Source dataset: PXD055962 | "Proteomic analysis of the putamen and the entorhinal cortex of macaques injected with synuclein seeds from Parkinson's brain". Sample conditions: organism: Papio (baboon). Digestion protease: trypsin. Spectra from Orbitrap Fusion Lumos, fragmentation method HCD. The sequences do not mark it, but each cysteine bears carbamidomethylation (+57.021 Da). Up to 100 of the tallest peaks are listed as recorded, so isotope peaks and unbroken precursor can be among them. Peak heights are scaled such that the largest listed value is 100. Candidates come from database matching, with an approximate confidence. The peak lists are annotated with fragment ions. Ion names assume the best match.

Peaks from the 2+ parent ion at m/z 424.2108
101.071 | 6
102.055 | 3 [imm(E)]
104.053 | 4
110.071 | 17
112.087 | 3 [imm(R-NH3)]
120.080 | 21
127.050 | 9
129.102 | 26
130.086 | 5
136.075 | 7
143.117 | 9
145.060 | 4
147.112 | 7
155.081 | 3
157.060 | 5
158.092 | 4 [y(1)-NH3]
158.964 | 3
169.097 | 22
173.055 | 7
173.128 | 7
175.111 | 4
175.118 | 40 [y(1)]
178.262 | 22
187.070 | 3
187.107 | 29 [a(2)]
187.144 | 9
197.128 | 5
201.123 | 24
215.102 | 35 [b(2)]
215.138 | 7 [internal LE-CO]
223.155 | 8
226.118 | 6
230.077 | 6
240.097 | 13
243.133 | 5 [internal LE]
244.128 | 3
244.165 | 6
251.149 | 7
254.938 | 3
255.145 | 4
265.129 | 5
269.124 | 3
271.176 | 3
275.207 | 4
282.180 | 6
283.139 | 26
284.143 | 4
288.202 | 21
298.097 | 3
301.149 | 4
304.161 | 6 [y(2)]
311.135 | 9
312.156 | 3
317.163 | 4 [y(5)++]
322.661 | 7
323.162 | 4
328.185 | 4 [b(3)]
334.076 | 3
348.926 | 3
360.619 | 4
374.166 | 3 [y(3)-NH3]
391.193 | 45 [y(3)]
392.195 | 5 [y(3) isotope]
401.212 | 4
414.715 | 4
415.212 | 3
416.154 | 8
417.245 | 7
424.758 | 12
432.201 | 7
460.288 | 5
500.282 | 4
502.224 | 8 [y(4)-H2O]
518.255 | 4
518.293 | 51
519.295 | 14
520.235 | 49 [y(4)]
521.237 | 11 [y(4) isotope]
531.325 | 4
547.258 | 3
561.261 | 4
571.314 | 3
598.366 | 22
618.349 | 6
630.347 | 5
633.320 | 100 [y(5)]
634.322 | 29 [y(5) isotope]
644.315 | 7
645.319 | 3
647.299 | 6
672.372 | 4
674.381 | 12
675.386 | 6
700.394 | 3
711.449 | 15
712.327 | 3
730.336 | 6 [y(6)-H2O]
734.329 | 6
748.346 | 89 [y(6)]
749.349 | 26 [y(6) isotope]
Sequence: VDLESER (firm)
Elemental formula: C34H58N10O15
Backbone bonds with an ion: 6 of 6
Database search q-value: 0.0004
Observed mass: 846.407 Da